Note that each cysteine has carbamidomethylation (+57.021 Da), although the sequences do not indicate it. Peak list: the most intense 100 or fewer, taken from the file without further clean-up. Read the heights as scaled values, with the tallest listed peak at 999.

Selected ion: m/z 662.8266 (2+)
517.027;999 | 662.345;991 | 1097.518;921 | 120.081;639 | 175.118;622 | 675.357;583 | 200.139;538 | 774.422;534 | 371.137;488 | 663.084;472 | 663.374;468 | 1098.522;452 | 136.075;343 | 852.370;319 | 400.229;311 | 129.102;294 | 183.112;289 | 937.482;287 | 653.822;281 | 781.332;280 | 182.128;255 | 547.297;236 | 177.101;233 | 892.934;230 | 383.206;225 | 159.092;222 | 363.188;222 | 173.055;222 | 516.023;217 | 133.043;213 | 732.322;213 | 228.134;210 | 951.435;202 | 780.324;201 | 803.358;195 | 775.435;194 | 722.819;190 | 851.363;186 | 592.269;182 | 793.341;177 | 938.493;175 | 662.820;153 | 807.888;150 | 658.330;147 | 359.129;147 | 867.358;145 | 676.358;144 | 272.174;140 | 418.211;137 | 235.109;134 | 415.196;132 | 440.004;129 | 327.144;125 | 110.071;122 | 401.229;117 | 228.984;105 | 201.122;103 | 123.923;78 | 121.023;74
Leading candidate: QVCYVQFPQR (99%)
Modified residues: only the fixed ones
Chemical formula: C59H89N17O16S
Error: -0.6 ppm
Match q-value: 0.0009
Residues the ladder does not order: Q1-V2, P8-Q9
Explained peaks:
  120.081 Imm-F
  133.043 Imm-C(cam)
  136.075 Imm-Y
  175.118 y1
  200.139 a2
  228.134 b2
  371.137 b3-NH3
  383.206 y3-NH3
  400.229 y3
  401.229 y3 isotope
  547.297 y4
  653.822 prec-H2O^2
  658.330 y5-NH3
  675.357 y5
  676.358 y5 isotope
  774.422 y6
  937.482 y7
  938.493 y7 isotope
  1097.518 y8
  1098.522 y8 isotope

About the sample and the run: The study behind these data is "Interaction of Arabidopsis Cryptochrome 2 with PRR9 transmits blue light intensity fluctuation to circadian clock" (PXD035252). Material from Arabidopsis thaliana was analysed. Sample conditions: genotype: PRR9:PRR9-GFP transgenic; material: seedlings; treatment: blue light 40 µmol m-2 s-1; time: 5 h blue light from ZT0 (ZT5); medium: MS medium with 3% sucrose; extract: GFP-Trap immunoprecipitation of PRR9-GFP, on-bead trypsin digest. The digesting enzyme was trypsin. The fragmentation method was HCD, and the measurements were made on Orbitrap Fusion Lumos.